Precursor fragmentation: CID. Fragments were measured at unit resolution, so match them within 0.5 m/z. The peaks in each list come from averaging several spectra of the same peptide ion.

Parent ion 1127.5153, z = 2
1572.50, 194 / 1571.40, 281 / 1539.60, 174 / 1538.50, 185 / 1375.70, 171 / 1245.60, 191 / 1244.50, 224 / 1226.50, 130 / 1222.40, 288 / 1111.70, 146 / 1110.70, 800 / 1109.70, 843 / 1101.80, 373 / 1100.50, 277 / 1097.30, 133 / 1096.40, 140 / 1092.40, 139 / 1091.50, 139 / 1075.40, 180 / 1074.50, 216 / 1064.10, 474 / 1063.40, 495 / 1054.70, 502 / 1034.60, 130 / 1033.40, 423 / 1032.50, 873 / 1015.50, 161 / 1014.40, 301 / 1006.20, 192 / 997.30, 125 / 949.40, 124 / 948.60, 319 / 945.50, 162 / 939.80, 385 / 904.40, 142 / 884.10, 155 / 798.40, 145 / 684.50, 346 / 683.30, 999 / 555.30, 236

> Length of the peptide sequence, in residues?
Length: 18 residues.

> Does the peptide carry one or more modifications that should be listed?
None.

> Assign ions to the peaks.
- 683.30: y5
- 1032.50: y8
- 1033.40: y8 isotope
- 948.60: y15++
- 1014.40: y8-H2O
- 1222.40: b10
- 1571.40: b13
- 1244.50: y10
- 1572.50: b13 isotope
- 1006.20: y16++
- 1245.60: y10 isotope
- 1538.50: y12
- 1539.60: y12 isotope
- 1375.70: y11
- 945.50: y7
- 1015.50: y8-H2O isotope
- 884.10: y14++
- 798.40: y6
- 1226.50: y10-H2O

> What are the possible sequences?
WGDEVEYMLVSFDHENRK - 99%